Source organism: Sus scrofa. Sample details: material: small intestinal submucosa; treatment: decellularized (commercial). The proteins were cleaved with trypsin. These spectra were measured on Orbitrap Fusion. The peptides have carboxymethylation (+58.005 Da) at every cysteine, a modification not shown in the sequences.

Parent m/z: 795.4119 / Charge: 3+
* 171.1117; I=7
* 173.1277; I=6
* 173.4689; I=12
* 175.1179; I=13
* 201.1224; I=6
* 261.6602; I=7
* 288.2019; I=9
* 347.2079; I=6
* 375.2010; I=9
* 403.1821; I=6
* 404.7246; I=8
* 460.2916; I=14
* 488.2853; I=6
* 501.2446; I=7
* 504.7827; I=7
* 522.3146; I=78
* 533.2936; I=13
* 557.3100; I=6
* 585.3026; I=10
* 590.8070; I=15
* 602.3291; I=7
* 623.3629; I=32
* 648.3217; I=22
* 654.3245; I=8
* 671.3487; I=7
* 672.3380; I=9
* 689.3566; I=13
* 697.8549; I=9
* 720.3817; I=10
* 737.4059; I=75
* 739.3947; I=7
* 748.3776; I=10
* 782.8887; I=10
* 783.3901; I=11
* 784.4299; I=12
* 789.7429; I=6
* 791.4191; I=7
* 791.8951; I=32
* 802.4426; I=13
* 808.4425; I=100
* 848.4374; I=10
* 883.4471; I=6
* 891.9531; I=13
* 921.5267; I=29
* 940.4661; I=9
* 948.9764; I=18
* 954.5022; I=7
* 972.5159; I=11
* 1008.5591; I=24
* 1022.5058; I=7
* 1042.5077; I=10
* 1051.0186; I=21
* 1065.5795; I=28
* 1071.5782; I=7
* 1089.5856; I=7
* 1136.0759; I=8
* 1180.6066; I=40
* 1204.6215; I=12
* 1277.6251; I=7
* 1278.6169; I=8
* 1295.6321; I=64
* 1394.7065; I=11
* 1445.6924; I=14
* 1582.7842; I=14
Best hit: LGLGFNSISTVDN[Deamidated]GSLANTPHLR
How sure: very high
Modified residues: deamidation on N13; Formula: C103H166N30O35; Theoretical neutral mass: 2383.2132 Da; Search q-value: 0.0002; Observed mass: 2383.214 Da; Residues the ladder does not order: P20-H21
Explained peaks:
* 171.1117; I=7 b2
* 173.1277; I=6 int. SI-CO
* 173.4689; I=12 none
* 175.1179; I=13 y1
* 201.1224; I=6 int. SI
* 261.6602; I=7 y4++
* 288.2019; I=9 y2
* 347.2079; I=6 none
* 375.2010; I=9 int. GLGF
* 403.1821; I=6 int. STVD
* 404.7246; I=8 y7++
* 460.2916; I=14 a5
* 488.2853; I=6 b5
* 501.2446; I=7 none
* 504.7827; I=7 y9++
* 522.3146; I=78 y4
* 533.2936; I=13 y10++
* 557.3100; I=6 none
* 585.3026; I=10 b6-NH3
* 590.8070; I=15 y11++
* 602.3291; I=7 b6
* 623.3629; I=32 y5
* 648.3217; I=22 y12++
* 654.3245; I=8 none
* 671.3487; I=7 b7-H2O
* 672.3380; I=9 b7-NH3
* 689.3566; I=13 b7
* 697.8549; I=9 y13++
* 720.3817; I=10 y6-NH3
* 737.4059; I=75 y6
* 739.3947; I=7 none
* 748.3776; I=10 y14++
* 782.8887; I=10 y15-H2O++
* 783.3901; I=11 y15-H2O++ isotope
* 784.4299; I=12 b8-H2O
* 789.7429; I=6 parent-NH3+++
* 791.4191; I=7 y7-NH3
* 791.8951; I=32 y15++
* 802.4426; I=13 b8
* 808.4425; I=100 y7
* 848.4374; I=10 y16++
* 883.4471; I=6 y17-NH3++
* 891.9531; I=13 y17++
* 921.5267; I=29 y8
* 940.4661; I=9 y18-NH3++
* 948.9764; I=18 y18++
* 954.5022; I=7 none
* 972.5159; I=11 b10-H2O
* 1008.5591; I=24 y9
* 1022.5058; I=7 y19++
* 1042.5077; I=10 y20-NH3++
* 1051.0186; I=21 y20++
* 1065.5795; I=28 y10
* 1071.5782; I=7 b11-H2O
* 1089.5856; I=7 b11
* 1136.0759; I=8 y22++
* 1180.6066; I=40 y11
* 1204.6215; I=12 b12
* 1277.6251; I=7 y12-H2O
* 1278.6169; I=8 y12-NH3
* 1295.6321; I=64 y12
* 1394.7065; I=11 y13
* 1445.6924; I=14 b15-H2O
* 1582.7842; I=14 y15